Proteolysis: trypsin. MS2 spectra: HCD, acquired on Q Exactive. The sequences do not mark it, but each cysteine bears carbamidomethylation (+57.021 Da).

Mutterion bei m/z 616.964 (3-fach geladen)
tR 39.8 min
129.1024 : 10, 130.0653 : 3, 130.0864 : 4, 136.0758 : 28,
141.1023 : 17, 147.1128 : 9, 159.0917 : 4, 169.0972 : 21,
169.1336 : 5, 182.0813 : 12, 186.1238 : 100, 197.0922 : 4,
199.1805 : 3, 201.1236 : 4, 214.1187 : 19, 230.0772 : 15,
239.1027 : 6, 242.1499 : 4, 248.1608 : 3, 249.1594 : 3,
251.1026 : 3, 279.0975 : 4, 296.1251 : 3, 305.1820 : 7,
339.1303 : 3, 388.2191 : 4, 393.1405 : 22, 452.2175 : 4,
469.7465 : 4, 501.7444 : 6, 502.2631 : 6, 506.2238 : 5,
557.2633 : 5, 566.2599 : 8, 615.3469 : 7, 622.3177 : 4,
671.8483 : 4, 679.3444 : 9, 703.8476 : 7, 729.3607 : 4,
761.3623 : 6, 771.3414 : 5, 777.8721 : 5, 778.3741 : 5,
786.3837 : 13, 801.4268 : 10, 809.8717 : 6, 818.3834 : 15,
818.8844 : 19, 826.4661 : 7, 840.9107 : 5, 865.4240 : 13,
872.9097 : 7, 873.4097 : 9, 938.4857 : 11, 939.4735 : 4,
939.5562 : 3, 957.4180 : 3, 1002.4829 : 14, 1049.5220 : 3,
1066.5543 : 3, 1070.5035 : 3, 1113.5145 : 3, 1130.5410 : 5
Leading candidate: NVNDYLQHWLNM[+15.9949]GTK
Assignment confidence: 99%
Molecular formula: C81H121N23O25S | Share of listed intensity explained: 75% | Bond coverage: 13 of 14 | Protein: Phosphoenolpyruvate carboxykinase [GTP] (pckG, A3DJE3) | Taxon: Acetivibrio thermocellus | Specificity: one end was not made by the enzyme
Identified fragments: 129.1024 is y1-H2O, 130.0864 is y1-NH3, 136.0758 is Y immonium, 147.1128 is y1, 159.0917 is W immonium, 186.1238 is a2, 197.0922 is b2-NH3, 214.1187 is b2, 230.0772 is int(ND), 242.1499 is int(LQ), 248.1608 is y2, 251.1026 is int(DY-CO), 279.0975 is int(DY), 305.1820 is y3, 388.2191 is y4-CH4SO, 393.1405 is int(NDY), 452.2175 is y4, 469.7465 is y8-CH4SO²⁺, 501.7444 is y8²⁺, 502.2631 is y5-CH4SO, 506.2238 is int(NDYL), 557.2633 is y9-NH3²⁺, 566.2599 is y5, 615.3469 is y6-CH4SO, 622.3177 is y10²⁺, 671.8483 is y11-CH4SO²⁺, 679.3444 is y6, 703.8476 is y11²⁺, 729.3607 is y12-CH4SO²⁺, 761.3623 is y12²⁺, 786.3837 is y13-CH4SO²⁺, 801.4268 is y7-CH4SO, 809.8717 is y13-NH3²⁺, 818.3834 is y13²⁺, 818.8844 is y13²⁺ 13C, 865.4240 is y7, 938.4857 is y8-CH4SO, 1002.4829 is y8, 1113.5145 is y9-NH3, 1130.5410 is y9